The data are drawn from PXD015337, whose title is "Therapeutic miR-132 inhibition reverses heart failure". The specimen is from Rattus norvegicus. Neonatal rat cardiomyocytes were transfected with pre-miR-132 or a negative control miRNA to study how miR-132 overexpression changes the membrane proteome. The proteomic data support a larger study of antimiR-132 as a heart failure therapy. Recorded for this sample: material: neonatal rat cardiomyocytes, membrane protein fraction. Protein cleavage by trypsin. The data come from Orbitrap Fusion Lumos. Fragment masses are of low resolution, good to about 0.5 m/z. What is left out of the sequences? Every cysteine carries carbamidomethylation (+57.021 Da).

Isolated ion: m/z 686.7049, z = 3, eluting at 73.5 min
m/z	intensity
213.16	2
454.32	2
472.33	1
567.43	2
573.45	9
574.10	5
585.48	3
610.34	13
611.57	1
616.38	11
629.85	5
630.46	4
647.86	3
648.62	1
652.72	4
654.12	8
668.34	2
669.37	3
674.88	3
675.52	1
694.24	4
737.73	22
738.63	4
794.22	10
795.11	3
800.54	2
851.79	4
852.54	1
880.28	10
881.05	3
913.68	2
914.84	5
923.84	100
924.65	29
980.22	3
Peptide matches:
* VLSGDLSQLPAGVRDFVER (confident, 99%)
Molecular formula: C90H148N26O29
Calculated mass: 2057.0906 Da
Explained intensity: 70%
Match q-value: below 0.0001
Measured neutral mass: 2057.093 Da
Annotation:
213.16	2	b2
454.32	2	b5-18
472.33	1	b5
567.43	2	?
573.45	9	y10^2+
574.10	5	?
585.48	3	b6
610.34	13	b13-18^2+ or y17-18^3+
611.57	1	?
616.38	11	y17^3+
629.85	5	y11^2+
630.46	4	?
647.86	3	?
648.62	1	?
652.72	4	?
654.12	8	?
668.34	2	?
669.37	3	?
674.88	3	?
675.52	1	?
694.24	4	y12^2+
737.73	22	y13^2+
738.63	4	?
794.22	10	y14^2+
795.11	3	?
800.54	2	?
851.79	4	y15^2+
852.54	1	?
880.28	10	y16^2+
881.05	3	?
913.68	2	?
914.84	5	?
923.84	100	y17^2+
924.65	29	?
980.22	3	y18^2+